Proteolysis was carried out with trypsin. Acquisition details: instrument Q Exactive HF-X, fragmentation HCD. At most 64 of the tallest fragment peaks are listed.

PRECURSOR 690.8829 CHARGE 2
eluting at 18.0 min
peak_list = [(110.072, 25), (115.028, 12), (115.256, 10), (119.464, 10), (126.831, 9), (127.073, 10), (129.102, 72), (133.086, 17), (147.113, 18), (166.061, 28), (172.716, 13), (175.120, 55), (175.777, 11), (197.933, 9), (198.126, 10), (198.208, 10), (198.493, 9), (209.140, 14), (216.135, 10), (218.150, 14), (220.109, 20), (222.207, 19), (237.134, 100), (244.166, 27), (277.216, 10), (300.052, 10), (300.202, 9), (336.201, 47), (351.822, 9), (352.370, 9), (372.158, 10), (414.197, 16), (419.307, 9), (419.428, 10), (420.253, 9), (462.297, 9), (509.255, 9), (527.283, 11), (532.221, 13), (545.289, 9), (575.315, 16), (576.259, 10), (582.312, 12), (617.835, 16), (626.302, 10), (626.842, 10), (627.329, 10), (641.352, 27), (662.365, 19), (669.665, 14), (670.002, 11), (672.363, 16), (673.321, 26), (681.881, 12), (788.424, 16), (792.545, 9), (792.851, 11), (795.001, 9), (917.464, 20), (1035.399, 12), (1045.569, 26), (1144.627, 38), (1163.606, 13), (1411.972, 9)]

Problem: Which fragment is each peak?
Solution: 147.113 = y1, 218.150 = y2, 788.424 = y7, 917.464 = y8, 1045.569 = y9, 1144.627 = y10, 641.352 = y11²⁺, 237.134 = b2, 336.201 = b3, 1163.606 = b10, 582.312 = b10²⁺, 617.835 = b11²⁺, 129.102 = y1-H2O, 209.140 = a2, 681.881 = precursor-H2O²⁺, 110.072 = Imm-H

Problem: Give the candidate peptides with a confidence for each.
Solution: VHVKEGERLDAK, secure

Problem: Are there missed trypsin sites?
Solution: Yes, 2; the enzyme did not cut after K4 and R8.

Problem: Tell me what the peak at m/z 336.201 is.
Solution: m/z 336.201 is assigned as b3, that is, the first 3 residues (VHV), charge 1+.

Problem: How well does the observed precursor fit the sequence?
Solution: Theoretical m/z 690.8833; mass error -0.6 ppm.